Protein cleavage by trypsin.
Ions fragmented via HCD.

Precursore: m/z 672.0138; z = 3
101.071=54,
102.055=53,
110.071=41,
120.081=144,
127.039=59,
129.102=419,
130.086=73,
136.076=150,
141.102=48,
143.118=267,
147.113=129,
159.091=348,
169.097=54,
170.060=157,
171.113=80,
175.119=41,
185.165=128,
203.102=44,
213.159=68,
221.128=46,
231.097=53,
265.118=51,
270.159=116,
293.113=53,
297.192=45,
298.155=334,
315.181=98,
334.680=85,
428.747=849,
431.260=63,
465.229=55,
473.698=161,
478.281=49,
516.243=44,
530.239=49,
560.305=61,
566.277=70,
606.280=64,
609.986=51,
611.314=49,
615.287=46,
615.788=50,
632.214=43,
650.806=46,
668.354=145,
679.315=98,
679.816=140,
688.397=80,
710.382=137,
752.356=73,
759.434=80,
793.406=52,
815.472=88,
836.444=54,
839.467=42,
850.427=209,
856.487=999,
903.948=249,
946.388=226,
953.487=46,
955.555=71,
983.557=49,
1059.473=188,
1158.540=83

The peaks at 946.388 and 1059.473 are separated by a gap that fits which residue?
The distance between the peaks is 113.085, which fits the residue mass of leucine or isoleucine (L/I), 113.084.

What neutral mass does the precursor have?
From (m/z − 1.00728) × 3 we get 2013.020 Da.

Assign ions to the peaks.
| m/z | ion |
|---|---|
| 147.113 | y1 |
| 431.260 | y4 |
| 560.305 | y5 |
| 688.397 | y6 |
| 759.434 | y7 |
| 856.487 | y8 |
| 428.747 | y8²⁺ |
| 955.555 | y9 |
| 478.281 | y9²⁺ |
| 793.406 | y15²⁺ |
| 850.427 | y16²⁺ |
| 609.986 | y17³⁺ |
| 315.181 | b2 |
| 946.388 | b8 |
| 473.698 | b8²⁺ |
| 1059.473 | b9 |
| 530.239 | b9²⁺ |
| 1158.540 | b10 |
| 129.102 | y1-H2O |
| 130.086 | y1-NH3 |
| 839.467 | y8-NH3 |
| 298.155 | b2-NH3 |
| 141.102 | int(PA-CO) |
| 169.097 | int(PA) |
| 185.165 | int(LV-CO) |
| 213.159 | int(LV) |
| 297.192 | int(PAK) |
| 611.314 | int(PAKEAN) |
| 102.055 | immonium E |
| 159.091 | immonium W |

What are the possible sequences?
{"WKNSDEADLVPAKEANVK": "99%"}